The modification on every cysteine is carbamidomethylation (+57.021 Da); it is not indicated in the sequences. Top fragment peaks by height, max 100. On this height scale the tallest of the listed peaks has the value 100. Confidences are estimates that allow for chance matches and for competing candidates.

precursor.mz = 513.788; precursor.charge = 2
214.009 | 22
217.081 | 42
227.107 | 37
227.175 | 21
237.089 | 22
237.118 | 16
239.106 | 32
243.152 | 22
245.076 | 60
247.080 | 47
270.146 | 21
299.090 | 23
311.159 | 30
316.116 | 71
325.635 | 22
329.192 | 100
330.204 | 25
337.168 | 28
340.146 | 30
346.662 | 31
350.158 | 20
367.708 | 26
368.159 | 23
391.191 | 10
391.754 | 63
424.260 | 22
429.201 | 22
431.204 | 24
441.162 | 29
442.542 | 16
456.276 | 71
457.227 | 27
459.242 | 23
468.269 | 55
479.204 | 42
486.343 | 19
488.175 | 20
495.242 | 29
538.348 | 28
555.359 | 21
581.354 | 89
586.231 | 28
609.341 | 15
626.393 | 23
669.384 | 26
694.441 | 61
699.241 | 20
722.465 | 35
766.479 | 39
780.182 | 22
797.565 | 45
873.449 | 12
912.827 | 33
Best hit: DEALLRPGR
Confidence: 0.99
Mods: none | Formula: C43H75N15O14 | Theoretical neutral mass: 1025.5618 Da | Cleavages seen: 6 of 8 | Neutral mass: 1025.561 Da
Peak assignments: 217.081 a2 | 243.152 y4^2+ | 245.076 b2 | 316.116 b3 | 329.192 y3 | 391.754 y7^2+ | 429.201 b4 | 456.276 y8^2+ | 468.269 y4-NH3 | 581.354 y5-NH3 | 694.441 y6-NH3

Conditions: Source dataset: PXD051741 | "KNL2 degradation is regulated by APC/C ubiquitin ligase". The material is from Arabidopsis thaliana. Protease: trypsin. Acquired on maXis.